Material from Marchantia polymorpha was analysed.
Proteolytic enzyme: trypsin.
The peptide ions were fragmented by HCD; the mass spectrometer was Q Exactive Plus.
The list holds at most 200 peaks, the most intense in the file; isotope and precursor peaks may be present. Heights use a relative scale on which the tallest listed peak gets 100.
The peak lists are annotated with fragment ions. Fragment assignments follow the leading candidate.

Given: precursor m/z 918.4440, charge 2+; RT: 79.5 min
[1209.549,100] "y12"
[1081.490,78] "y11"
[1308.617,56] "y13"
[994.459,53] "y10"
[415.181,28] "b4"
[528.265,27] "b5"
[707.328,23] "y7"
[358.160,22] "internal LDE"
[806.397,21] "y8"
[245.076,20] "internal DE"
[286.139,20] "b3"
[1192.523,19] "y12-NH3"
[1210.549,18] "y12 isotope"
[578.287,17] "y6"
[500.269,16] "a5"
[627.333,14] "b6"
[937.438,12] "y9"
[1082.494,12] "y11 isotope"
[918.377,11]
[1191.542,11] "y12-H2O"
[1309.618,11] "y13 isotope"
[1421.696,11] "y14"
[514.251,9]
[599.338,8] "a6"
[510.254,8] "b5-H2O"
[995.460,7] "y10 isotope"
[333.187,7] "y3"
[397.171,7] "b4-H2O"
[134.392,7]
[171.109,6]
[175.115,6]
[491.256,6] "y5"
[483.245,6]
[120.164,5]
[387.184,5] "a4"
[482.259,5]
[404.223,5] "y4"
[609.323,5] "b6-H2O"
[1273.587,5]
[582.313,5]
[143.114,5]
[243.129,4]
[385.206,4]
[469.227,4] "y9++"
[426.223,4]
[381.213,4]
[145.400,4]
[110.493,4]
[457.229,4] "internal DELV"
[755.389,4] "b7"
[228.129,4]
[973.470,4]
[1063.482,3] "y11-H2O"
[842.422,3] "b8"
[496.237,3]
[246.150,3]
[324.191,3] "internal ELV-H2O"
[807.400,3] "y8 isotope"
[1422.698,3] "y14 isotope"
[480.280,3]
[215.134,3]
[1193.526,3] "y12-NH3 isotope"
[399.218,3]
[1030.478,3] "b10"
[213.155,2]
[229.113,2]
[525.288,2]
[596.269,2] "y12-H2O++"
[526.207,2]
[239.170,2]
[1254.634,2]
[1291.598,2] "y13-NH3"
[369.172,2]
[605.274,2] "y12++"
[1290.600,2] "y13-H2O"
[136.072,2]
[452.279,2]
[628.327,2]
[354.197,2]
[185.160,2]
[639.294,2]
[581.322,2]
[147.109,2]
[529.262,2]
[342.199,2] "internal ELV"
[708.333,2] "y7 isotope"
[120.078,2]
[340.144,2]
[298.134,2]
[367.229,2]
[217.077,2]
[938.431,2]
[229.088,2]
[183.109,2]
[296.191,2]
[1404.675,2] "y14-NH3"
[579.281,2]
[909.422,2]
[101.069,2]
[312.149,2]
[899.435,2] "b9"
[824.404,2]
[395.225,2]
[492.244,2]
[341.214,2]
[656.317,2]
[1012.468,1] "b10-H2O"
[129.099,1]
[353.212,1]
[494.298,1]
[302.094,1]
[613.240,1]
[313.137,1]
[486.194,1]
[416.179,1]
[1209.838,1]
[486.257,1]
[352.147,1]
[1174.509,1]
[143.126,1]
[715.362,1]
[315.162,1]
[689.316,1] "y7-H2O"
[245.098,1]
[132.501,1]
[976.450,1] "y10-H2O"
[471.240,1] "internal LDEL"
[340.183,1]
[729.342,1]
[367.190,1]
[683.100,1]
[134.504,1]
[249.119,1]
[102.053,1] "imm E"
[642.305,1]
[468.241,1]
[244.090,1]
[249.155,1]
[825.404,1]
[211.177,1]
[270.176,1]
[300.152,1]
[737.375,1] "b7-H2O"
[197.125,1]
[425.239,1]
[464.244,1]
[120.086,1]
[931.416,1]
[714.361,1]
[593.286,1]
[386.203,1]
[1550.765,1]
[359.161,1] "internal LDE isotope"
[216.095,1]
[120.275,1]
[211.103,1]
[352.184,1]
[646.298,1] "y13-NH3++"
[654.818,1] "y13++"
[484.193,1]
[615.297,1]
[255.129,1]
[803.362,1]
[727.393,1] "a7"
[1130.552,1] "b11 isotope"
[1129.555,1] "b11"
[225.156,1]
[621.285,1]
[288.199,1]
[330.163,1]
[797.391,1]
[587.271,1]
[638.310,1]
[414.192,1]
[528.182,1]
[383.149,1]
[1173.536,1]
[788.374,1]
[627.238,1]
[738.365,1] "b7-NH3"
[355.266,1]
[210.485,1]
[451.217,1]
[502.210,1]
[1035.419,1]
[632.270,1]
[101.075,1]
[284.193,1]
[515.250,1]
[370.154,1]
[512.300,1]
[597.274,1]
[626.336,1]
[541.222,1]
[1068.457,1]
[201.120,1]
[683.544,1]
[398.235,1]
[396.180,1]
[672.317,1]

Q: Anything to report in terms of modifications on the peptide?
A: Modifications to report: none.

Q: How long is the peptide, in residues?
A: Number of residues: 18.

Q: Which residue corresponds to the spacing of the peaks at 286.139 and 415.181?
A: A gap of 129.042 fits glutamate (E), residue mass 129.043.

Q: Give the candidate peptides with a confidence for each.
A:
* GLDELVQSGMVESSASAR, 99%

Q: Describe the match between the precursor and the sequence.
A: The calculated m/z equals 918.4438; accordingly, the error equals +0.2 ppm.